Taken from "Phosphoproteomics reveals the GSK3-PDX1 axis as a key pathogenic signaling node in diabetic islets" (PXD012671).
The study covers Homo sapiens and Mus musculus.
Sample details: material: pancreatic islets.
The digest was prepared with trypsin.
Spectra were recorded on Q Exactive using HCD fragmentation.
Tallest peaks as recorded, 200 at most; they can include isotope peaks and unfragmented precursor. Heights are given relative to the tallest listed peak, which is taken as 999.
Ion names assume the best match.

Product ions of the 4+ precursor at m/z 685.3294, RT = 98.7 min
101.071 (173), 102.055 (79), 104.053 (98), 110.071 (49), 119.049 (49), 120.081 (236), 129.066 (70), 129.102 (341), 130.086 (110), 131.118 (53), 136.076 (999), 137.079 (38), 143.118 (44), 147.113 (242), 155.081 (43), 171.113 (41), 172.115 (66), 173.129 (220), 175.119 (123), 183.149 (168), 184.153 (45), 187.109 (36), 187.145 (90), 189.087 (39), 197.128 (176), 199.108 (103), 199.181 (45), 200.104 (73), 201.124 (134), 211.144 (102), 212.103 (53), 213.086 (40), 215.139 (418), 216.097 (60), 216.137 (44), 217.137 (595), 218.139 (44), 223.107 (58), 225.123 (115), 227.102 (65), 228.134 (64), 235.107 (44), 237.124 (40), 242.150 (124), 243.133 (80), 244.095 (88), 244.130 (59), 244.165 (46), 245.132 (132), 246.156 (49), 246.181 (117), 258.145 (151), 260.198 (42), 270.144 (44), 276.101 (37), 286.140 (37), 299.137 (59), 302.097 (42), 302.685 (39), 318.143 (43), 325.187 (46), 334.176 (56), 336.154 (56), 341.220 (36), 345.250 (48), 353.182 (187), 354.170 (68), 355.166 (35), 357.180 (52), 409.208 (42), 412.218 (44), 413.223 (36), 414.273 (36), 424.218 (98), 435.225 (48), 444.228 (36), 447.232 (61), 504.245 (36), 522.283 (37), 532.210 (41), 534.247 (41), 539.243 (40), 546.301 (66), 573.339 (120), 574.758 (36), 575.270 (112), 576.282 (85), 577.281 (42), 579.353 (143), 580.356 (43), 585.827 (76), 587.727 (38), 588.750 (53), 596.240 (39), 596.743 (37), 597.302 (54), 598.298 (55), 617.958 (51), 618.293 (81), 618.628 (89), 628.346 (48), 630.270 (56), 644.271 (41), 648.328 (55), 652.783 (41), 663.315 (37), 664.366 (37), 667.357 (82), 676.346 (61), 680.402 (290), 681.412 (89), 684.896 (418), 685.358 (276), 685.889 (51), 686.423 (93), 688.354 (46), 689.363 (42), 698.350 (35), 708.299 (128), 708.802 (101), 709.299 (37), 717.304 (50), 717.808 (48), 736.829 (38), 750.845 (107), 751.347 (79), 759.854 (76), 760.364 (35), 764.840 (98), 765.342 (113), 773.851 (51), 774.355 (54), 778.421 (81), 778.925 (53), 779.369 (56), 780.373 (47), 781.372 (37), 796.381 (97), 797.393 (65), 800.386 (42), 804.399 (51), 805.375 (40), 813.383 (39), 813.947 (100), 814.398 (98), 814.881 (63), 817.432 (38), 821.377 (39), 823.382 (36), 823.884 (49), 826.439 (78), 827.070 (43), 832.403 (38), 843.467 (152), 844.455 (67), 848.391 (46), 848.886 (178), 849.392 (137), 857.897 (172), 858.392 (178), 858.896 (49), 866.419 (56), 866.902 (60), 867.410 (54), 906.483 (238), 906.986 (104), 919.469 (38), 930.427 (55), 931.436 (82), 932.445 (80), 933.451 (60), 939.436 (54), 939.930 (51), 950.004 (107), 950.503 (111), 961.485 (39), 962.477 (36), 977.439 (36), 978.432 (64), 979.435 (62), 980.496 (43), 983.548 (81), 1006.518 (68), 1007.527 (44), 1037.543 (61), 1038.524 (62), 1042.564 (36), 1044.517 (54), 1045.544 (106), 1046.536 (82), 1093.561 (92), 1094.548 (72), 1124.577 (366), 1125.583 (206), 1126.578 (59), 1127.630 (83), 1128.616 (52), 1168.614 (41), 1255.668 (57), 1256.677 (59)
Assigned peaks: 147.113 y1 +K; 246.181 y2 +V; 345.250 y3 +V; 173.129 y3^2+; 579.353 y5 +SF; 680.402 y6 +T; 843.467 y7 +Y; 1006.518 y8 +Y; 1093.561 y9 +S; 243.133 b2 +EI; 717.304 b12^2+; 773.851 b13^2+ +I; 823.382 b14^2+ +V; 866.902 b15^2+ +S; 129.102 y1-18; 130.086 y1-17; 826.439 y7-17; 225.123 b2-18; 353.182 b3-18; 354.170 b3-17; 424.218 b4-18; 708.299 b12-18^2+; 764.840 b13-18^2+; 765.342 b13-17^2+; 814.881 b14-17^2+; 857.897 b15-18^2+; 939.436 b16-18^2+; 102.055 a1; 215.139 a2; 318.143 int. TSF-18; 325.187 int. PNI; 334.176 int. SFV; 336.154 int. TSF; 435.225 int. TSFV; 444.228 int. IQAM; 532.210 int. C(+57.02)HHP; 101.071 imm Q; 104.053 imm M; 110.071 imm H; 120.081 imm F; 136.076 imm Y; 137.079 imm Y 13C; 580.356 y5 13C; 708.802 b12-18^2+ 13C; 709.299 b12-18^2+ 13C2; 717.808 b12^2+ 13C; 774.355 b13^2+ 13C; 823.884 b14^2+ 13C; 858.392 b15-18^2+ 13C; 858.896 b15-18^2+ 13C2; 867.410 b15^2+ 13C; 939.930 b16-18^2+ 13C; 1007.527 y8 13C
Possible sequences: {"EIQAMSQC(+57.02)HHPNIVSYYTSFVVK": 0.99}
Mods: carbamidomethylation on C8 | Calculated mass: 2737.2992 Da | Cleavages seen: 11 of 22 | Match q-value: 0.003 | Precursor neutral mass: 2737.288 Da | Order not shown by the fragments: E1-I2, Q3-N12, S19-F20